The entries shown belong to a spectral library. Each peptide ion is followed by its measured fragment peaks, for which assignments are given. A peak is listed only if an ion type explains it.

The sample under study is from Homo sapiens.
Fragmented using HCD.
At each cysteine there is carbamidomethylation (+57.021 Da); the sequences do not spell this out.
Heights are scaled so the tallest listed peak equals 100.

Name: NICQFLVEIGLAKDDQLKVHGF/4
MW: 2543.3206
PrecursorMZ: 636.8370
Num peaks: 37
101.071 3 immonium Q
102.056 7 immonium E
110.072 29 immonium H
120.081 42 immonium F
133.043 24 immonium C(cam)
143.118 10 int(IG-28)
171.113 7 int(IG)
185.165 8 int(LV-28)
195.088 8 int(HG)
200.139 100 a2
201.124 10 int(VE-28)
213.160 8 int(LV)
228.134 14 b2
229.118 12 int(VE)
233.165 9 int(FL-28)
237.134 7 int(VH)
261.159 11 int(FL)
289.097 31 int(CQ)
360.166 48 y3
388.164 6 b3
436.167 21 int(CQF)
459.236 9 y4
587.331 9 y5
593.812 7 y10^2+
629.333 9 y11^2+
646.265 5 b5-17
663.291 10 b5
700.409 3 y6
714.388 15 y13^2+
828.471 5 y7
835.440 8 y15^2+
835.947 9 y15^2+ isotope
884.974 8 y16^2+
943.490 7 y8
1058.523 10 y9
1186.619 5 y10
1257.654 8 y11
Confidence in the match: confident

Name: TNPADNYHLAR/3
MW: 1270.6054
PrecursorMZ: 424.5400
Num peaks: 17
110.072 50 immonium H
136.076 31 immonium Y
175.120 91 y1
188.104 8 a2
198.088 11 b2-18
199.073 31 b2-17
216.099 83 b2
246.158 47 y2
284.125 33 int(PAD)
359.242 89 y3
398.171 10 int(NPAD)
496.303 100 y4
528.769 11 y9^2+
659.371 46 y5
773.406 47 y6
888.438 71 y7
959.474 58 y8
Confidence in the match: fairly confident

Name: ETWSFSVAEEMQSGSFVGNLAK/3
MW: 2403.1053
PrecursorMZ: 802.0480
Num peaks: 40
120.082 21 immonium F
129.103 10 y1-18
130.087 6 y1-17
147.114 14 y1
159.093 56 immonium W
173.094 6 int(AE-28)
201.089 24 int(AE)
203.105 7 a2
207.115 6 int(SF-28)
213.089 10 b2-18
218.152 25 y2
231.099 12 b2
235.110 7 int(SF)
259.095 14 int(EE)
260.109 19 int(MQ)
274.121 7 int(WS)
285.159 9 int(GNL)
330.133 25 int(AEE)
331.237 15 y3
399.168 19 b3-18
445.281 11 y4
486.203 22 b4-18
502.303 73 y5
545.299 11 y11-18^2+
601.373 43 y6
633.274 13 b5-18
720.304 12 b6-18
748.442 31 y7
819.369 12 b7-18
835.474 25 y8
890.410 10 b8-18
892.497 76 y9
961.526 8 y10-18
979.529 100 y10
1089.577 9 y11-18
1090.567 25 y11-17
1107.591 23 y11
1148.502 7 b10-18
1166.509 7 b10
1238.633 13 y12
Confidence in the match: confident